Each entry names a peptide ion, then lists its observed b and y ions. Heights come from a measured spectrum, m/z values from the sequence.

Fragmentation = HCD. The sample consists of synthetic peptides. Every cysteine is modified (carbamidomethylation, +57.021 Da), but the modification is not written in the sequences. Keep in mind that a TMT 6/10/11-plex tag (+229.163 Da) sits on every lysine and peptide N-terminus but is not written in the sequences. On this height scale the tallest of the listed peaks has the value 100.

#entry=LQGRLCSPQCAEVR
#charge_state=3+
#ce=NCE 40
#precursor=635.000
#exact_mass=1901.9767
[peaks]
(1269.693,2.0) b9
(1219.556,13.0) y10
(1106.472,20.0) y9
(1044.582,3.0) b7
(957.550,1.0) b6
(946.441,22.0) y8
(864.940,10.0) b13 2+
(859.409,56.0) y7
(815.406,32.0) b12 2+
(797.519,1.0) b5
(780.872,8.0) y13 2+
(762.356,13.0) y6
(750.884,21.0) b11 2+
(716.843,4.0) y12 2+
(715.366,32.0) b10 2+
(684.435,1.0) b4
(635.350,100.0) b9 2+
(634.298,19.0) y5
(571.321,2.0) b8 2+
(528.334,8.0) b3
(522.795,25.0) b7 2+
(479.279,8.0) b6 2+
(474.267,9.0) y4
(471.313,21.0) b2
(430.208,7.0) y7 2+
(403.230,5.0) y3
(399.263,2.0) b5 2+
(343.254,21.0) b1
(342.721,13.0) b4 2+
(274.187,92.0) y2
(175.119,68.0) y1

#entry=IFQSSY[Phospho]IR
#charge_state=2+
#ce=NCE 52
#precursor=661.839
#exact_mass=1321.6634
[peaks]
(980.424,1.0) y7
(792.445,3.0) b5
(705.413,8.0) b4
(705.297,3.0) y5
(618.381,18.0) b3
(618.265,4.0) y4
(531.233,3.0) y3
(490.323,32.0) b2
(343.254,73.0) b1
(288.203,9.0) y2
(175.119,100.0) y1

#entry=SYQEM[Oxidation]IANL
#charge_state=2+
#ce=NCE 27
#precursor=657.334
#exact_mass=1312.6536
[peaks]
(1182.566,3.1) b8
(1068.523,43.1) b7
(997.466,33.8) y8
(884.402,100.0) b5
(737.367,27.7) b4
(608.324,20.0) b3
(480.266,6.2) b2
(430.266,3.1) y4
(317.182,13.9) y3
(246.145,35.4) y2

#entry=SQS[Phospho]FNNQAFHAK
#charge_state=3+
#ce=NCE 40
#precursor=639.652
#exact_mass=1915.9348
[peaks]
(987.413,3.0) b6
(873.371,4.0) b5
(802.477,11.0) y5
(731.440,22.0) y4
(584.372,43.0) y3
(447.313,100.0) y2
(445.261,8.0) b2
(401.742,2.0) y5 2+
(376.276,56.0) y1
(366.224,4.0) y4 2+
(292.690,36.0) y3 2+

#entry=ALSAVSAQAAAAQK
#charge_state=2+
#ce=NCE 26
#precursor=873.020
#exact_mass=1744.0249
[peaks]
(1444.832,18.0) y13
(1369.764,14.0) b13
(1331.748,36.0) y12
(1244.716,21.0) y11
(1241.705,20.0) b12
(1173.679,32.0) y10
(1170.668,26.0) b11
(1099.631,30.0) b10
(1074.610,90.0) y9
(1028.594,33.0) b9
(987.578,31.0) y8
(957.557,42.0) b8
(916.541,40.0) y7
(829.498,32.0) b7
(788.483,44.0) y6
(758.461,38.0) b6
(717.446,44.0) y5
(671.429,100.0) b5
(646.409,43.0) y4
(575.371,46.0) y3
(572.361,61.0) b4
(504.334,42.0) y2
(501.323,35.0) b3
(414.291,53.0) b2
(376.276,49.0) y1
(301.207,42.0) b1